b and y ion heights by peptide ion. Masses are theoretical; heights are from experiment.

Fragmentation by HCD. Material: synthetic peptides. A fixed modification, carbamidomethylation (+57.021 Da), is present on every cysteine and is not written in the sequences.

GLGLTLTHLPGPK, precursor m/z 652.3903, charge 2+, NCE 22
147.113 2 y1
171.113 8 b2
228.134 22 b3
244.166 3 y2
301.187 6 y3
341.218 20 b4
398.240 65 y4
442.266 19 b5
482.285 34 y9(2+)
511.324 22 y5
538.827 21 y10(2+)
555.350 13 b6
567.338 100 y11(2+)
623.880 3 y12(2+)
648.383 33 y6
656.398 8 b7
749.430 58 y7
793.457 15 b8
862.515 50 y8
906.541 55 b9
963.562 85 y9
1003.594 6 b10
1060.615 2 b11
1133.668 13 y11

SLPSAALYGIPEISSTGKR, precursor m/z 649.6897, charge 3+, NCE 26
201.123 22 b2
487.767 81 y9(2+)
544.309 3 y10(2+)
572.820 19 y11(2+)
635.347 12 y6
654.351 31 y12(2+)
710.893 16 y13(2+)
746.412 19 y14(2+)
748.431 6 y7
781.930 19 y15(2+)
825.446 22 y16(2+)
873.973 100 y17(2+)
877.474 3 y8
974.527 53 y9
1144.632 9 y11
1307.695 3 y12

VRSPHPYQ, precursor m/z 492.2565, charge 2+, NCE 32
147.076 13 y1
256.177 3 b2
289.164 18 b5(2+)
310.140 16 y2
337.690 8 b6(2+)
343.209 3 b3
407.193 27 y3
419.222 11 b7(2+)
440.262 1 b4
544.251 1 y4
577.320 100 b5
837.437 4 b7